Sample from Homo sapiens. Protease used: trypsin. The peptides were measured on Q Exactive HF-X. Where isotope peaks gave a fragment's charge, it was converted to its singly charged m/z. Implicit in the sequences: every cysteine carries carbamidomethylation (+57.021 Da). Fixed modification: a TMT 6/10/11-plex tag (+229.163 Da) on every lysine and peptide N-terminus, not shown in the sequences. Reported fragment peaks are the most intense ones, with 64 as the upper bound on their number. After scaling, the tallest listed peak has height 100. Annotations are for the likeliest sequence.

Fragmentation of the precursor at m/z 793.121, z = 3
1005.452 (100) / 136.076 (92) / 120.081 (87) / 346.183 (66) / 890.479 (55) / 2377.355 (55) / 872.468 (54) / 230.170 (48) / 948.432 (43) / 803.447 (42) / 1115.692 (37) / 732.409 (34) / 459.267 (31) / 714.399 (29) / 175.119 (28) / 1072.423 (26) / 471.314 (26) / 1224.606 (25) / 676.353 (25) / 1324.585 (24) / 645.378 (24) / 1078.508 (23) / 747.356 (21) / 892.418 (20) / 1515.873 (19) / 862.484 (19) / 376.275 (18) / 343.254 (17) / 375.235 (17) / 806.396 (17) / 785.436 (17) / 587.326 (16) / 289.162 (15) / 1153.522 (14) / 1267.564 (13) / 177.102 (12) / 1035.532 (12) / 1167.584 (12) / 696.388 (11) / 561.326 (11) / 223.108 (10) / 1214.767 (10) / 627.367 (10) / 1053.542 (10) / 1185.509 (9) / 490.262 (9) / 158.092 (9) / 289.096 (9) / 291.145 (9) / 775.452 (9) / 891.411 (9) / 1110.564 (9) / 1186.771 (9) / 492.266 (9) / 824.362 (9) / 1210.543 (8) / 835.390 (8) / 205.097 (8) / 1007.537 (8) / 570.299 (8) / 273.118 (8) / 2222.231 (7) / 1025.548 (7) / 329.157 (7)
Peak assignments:
ion	m/z
y1 +K	376.28
y6	862.48
b6	1115.69
b7 +V	1214.77
b9 +WD	1515.87
a7	1186.77
p	2377.36
F immonium	120.08
tag ion	230.17
Potential peptides:
#1 GPIKFNVWDTAGQEK (90%)
PTMs: only the fixed ones | Bonds covered: 4 of 14 | Protein's organism: Homo sapiens | Measured neutral mass: 2376.341 Da